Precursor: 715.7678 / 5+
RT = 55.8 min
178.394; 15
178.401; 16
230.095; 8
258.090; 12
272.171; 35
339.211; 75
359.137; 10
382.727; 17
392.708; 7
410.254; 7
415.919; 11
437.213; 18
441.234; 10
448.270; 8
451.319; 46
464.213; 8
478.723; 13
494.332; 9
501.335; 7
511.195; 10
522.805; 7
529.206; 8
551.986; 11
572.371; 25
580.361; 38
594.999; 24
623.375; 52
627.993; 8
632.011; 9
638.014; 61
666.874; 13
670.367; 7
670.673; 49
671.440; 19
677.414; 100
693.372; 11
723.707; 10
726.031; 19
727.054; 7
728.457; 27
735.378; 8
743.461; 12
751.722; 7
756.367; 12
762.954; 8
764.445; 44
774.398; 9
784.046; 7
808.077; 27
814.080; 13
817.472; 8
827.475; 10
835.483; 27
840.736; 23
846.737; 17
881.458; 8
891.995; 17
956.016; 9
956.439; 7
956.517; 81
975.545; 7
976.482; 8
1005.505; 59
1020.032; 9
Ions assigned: 451.319 -> y1, 580.361 -> y2, 677.414 -> y3, 339.211 -> y3²⁺, 764.445 -> y4, 382.727 -> y4²⁺, 835.483 -> y5, 494.332 -> b3²⁺, 623.375 -> b5²⁺, 415.919 -> b5³⁺, 448.270 -> b6³⁺, 1005.505 -> b11²⁺, 670.673 -> b11³⁺, 756.367 -> b13³⁺, 817.472 -> y5-H2O, 774.398 -> y12-H2O²⁺, 762.954 -> b8-H3PO4²⁺, 827.475 -> b9-H3PO4²⁺, 891.995 -> b10-H3PO4²⁺, 956.517 -> b11-H3PO4²⁺, 230.095 -> PC[Carbamidomethyl]-CO internal, 258.090 -> PC[Carbamidomethyl] internal, 359.137 -> PC[Carbamidomethyl]T internal
Assignment: [TMTpro]-HIK[TMTpro]EEPLS[Phospho]EEEPC[Carbamidomethyl]TSTAIASPEK[TMTpro]
Confidence in the match: 99%
Could also be: none
Mods: a TMTpro tag on the N-terminus, a TMTpro tag on K3, phosphorylation on S8, carbamidomethylation on C13 and a TMTpro tag on K23
Chemical formula: C133[13C]21H252N31[15N]6O54PS
Calculated monoisotopic mass: 3573.8095 Da
Precursor error: -1.9 ppm
Bond coverage: 10 of 22
Protein: Nucleolar protein 58 (NOP58, Q9Y2X3)
Residues: 495-517
Measured neutral mass: 3573.803 Da
Stretches of unproven order: H1-K3, L7-E11, P12-C13, T14-I18

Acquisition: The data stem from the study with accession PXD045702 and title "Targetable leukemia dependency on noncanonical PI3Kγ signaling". Material from Homo sapiens was analysed. Experimental condition: extract: phosphopeptide enrichment (Fe-NTA). The protease used was trypsin. The measurements used Orbitrap Fusion Lumos as the mass spectrometer and HCD for fragmentation.